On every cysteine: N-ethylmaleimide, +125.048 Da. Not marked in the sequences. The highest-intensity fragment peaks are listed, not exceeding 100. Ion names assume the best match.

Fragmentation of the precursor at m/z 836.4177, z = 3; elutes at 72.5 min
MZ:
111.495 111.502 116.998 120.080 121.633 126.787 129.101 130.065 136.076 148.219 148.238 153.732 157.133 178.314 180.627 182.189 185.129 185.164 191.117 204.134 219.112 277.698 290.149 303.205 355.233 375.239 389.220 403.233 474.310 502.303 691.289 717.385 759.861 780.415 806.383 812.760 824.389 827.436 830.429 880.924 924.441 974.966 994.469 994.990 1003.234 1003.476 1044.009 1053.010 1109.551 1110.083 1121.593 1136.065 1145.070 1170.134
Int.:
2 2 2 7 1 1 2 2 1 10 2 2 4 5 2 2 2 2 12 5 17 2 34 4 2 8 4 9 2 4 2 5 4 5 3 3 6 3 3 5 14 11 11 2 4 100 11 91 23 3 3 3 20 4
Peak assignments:
  1003.476 y18^2
  1053.010 y19^2
  290.149 b3
  1109.551 y20^2
  1145.070 y21^2
  219.112 b2
  924.441 y16^2
  191.117 a2
  994.469 y18-H2O^2
  974.966 y17^2
  1044.009 y19-H2O^2
  403.233 b4
  375.239 a4
  120.080 imm. F
  824.389 y14^2
  204.134 y2
  880.924 y15^2
  502.303 b5
  759.861 y13^2
  157.133 int AI-CO
  303.205 y3
  1136.065 y21-H2O^2
  474.310 a5
  129.101 y1-H2O
  185.129 int AI
Rank 1: AFAIVGTSIEWEGERDTVNEVGK
Confidence: 0.99
Runners-up: n/a
Modifications: none; Chemical formula: C110H171N29O38; Share of listed intensity explained: 83%; Cleavages seen: 11 of 22; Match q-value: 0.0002; Observed mass: 2506.231 Da

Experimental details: The study covers Yarrowia lipolytica and Rhodotorula toruloides. Experimental condition: strain: IFO0880; material: cells; method: label-free data-dependent acquisition, Orbitrap Fusion Lumos. The protease used was trypsin. MS/MS fragmentation: HCD.